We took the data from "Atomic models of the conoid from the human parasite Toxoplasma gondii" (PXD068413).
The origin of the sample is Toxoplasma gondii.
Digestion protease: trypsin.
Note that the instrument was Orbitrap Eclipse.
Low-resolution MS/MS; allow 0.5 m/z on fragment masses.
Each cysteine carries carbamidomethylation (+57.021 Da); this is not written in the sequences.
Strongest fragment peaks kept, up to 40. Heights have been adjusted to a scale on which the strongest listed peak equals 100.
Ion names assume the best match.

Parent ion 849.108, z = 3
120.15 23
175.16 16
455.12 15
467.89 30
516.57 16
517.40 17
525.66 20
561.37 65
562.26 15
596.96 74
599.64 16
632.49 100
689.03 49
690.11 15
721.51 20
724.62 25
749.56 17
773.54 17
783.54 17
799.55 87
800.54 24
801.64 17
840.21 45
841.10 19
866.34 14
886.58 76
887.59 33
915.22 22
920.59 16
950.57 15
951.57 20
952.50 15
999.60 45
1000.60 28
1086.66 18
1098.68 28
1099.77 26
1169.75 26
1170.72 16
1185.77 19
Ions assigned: y1 +R (175.16); y5 (517.40); y8 +PAN (799.55); y9 +S (886.58); y10 +L (999.60); y11 +V (1098.68); y12 +A (1169.75); b9 (951.57); b11++ +VA (561.37); b12++ +A (596.96); b13++ +A (632.49); b14++ +L (689.03); b15++ +A (724.62); y8 13C (800.54); y9 13C (887.59); b9 13C (952.50); y10 13C (1000.60); y12 13C (1170.72)
Top hit: NM(+15.99)SSQTAQSVAAALAVLSPANATLGR (confidence 90%)
Modifications: oxidation on M2
Chemical formula: C105H181N33O38S
Explained intensity: 63%
Source protein: RNA helicase (TGME49_221660, S8GJH3)
Location: 1700-1725
Species: Toxoplasma gondii
Measured neutral mass: 2544.302 Da